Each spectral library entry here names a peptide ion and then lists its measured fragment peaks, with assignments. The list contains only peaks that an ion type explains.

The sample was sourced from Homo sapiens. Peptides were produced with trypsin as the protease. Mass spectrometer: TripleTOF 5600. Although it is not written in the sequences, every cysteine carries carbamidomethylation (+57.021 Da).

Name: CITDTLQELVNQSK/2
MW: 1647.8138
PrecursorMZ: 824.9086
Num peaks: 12
86.097 187 immonium L/I
246.126 999 a2
274.122 186 b2
357.156 153 b3-H2O
476.242 377 y4
575.307 153 y5
591.244 234 b5
688.394 141 y6
817.448 293 y7
945.518 206 y8
1270.592 152 b11-NH3
1375.713 186 y12
Est. probability: 99%

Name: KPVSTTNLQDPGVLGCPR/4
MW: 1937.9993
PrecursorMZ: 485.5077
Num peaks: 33
84.046 35 immonium Q-NH3
86.098 182 immonium L/I
155.081 40 int PG
175.117 52 y1
197.128 36 int PV
213.088 51 int DP
226.158 85 b2
254.149 42 int PGV
255.149 150 y2-NH3
270.108 64 int DPG
272.173 125 y2
301.661 62 y5 2+
307.218 47 b3-H2O
325.228 63 b3
357.178 58 int LQD
428.238 57 y8 2+
432.198 89 y3
489.228 999 y4
495.294 52 b5-H2O
513.310 74 b5
602.300 403 y5
611.324 37 b12-NH3 2+
660.356 43 b13-H2O 2+
701.381 77 y6
728.399 57 b7
758.415 115 y7
841.479 90 b8
855.463 112 y8
969.521 43 b9
1066.563 62 b10-H2O
1084.561 72 b10
1221.605 37 b12-NH3
1238.637 40 b12
Est. probability: 99%